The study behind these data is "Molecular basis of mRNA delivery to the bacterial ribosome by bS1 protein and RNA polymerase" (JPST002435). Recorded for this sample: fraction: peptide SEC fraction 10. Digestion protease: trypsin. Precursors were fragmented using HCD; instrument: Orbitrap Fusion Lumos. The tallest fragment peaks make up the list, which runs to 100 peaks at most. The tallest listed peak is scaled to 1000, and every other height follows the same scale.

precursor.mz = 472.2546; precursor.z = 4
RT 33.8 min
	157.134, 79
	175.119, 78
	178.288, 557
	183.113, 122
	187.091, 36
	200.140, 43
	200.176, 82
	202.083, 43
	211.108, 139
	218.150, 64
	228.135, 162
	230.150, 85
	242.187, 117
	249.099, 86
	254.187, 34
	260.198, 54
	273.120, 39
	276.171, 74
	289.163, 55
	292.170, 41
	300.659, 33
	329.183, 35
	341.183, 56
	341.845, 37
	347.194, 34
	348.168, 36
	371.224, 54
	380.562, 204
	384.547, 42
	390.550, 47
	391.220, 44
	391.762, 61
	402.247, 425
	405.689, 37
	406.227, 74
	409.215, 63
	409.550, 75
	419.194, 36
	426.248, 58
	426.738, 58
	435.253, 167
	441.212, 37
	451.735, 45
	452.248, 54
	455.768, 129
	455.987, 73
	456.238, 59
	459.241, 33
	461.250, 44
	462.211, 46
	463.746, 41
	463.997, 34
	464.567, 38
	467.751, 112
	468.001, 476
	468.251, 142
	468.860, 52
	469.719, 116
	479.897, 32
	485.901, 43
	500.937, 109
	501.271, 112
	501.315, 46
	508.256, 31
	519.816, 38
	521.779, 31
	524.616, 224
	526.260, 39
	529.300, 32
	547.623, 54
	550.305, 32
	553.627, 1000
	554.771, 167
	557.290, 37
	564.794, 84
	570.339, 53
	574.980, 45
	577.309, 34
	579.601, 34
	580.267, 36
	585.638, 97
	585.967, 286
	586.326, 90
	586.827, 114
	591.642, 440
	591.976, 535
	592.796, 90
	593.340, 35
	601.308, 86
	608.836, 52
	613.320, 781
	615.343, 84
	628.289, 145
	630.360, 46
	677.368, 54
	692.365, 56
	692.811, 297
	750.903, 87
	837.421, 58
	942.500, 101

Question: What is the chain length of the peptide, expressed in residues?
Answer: The peptide has 17 residues.

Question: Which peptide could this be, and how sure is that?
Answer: LNSAFKPSGDQPEAIRR
Conf.: 0.99
Runners-up: none found

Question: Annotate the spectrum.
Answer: 175.119: y1 +R | 371.224: y6²⁺ | 435.253: y7²⁺ +Q | 564.794: y10²⁺ +SGD | 613.320: y11²⁺ +P | 409.215: y11³⁺ | 677.368: y12²⁺ +K | 750.903: y13²⁺ +F | 500.937: y13³⁺ | 524.616: y14³⁺ +A | 553.627: y15³⁺ +S | 591.642: y16³⁺ +N | 228.135: b2 +LN | 426.248: y7-H2O²⁺ | 426.738: y7-NH3²⁺ | 211.108: b2-NH3 | 200.140: a2 | 467.751: precursor-H2O⁴⁺ | 468.001: precursor-NH3⁴⁺ | 273.120: int(NSA) | 409.550: y11³⁺+i | 468.251: precursor-NH3⁴⁺+i | 501.271: y13³⁺+i | 591.976: y16³⁺+i

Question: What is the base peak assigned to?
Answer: What appears at m/z 553.627 is y15³⁺, namely the last 15 residues (SAFKPSGDQPEAIRR), charge 3+.